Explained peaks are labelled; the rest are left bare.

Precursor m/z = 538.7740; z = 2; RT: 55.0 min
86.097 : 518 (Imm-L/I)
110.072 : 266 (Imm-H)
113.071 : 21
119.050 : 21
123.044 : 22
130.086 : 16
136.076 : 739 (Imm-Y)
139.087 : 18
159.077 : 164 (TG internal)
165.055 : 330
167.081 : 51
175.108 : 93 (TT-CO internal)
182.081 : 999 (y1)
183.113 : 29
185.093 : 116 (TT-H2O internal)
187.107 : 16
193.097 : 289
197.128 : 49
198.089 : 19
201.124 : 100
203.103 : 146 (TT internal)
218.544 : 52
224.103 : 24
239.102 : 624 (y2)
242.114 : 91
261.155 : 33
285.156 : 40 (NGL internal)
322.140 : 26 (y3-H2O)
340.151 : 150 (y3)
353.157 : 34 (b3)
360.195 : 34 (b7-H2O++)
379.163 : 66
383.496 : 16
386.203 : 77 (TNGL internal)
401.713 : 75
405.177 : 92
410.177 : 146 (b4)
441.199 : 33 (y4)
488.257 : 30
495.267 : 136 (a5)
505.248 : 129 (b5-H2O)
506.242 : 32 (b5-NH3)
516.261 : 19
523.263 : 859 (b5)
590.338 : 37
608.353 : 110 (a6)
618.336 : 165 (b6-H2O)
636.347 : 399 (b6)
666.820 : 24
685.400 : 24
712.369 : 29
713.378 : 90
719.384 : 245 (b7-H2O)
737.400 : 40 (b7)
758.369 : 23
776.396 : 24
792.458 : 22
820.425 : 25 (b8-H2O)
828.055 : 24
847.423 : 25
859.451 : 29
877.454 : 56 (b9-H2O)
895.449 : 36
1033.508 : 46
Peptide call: HTNGLITTGY
Assignment confidence: 99%
Molecular formula: C47H73N13O16
Precursor mass error: +3.4 ppm
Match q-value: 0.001
Species: Homo sapiens
Observed mass: 1075.533 Da

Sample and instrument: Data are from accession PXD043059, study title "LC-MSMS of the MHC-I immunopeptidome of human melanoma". The origin of the sample is Homo sapiens. Sample details: extract: MHC class I immunoprecipitated peptides. These are peptides measured without any protease digest. Spectra from orbitrap.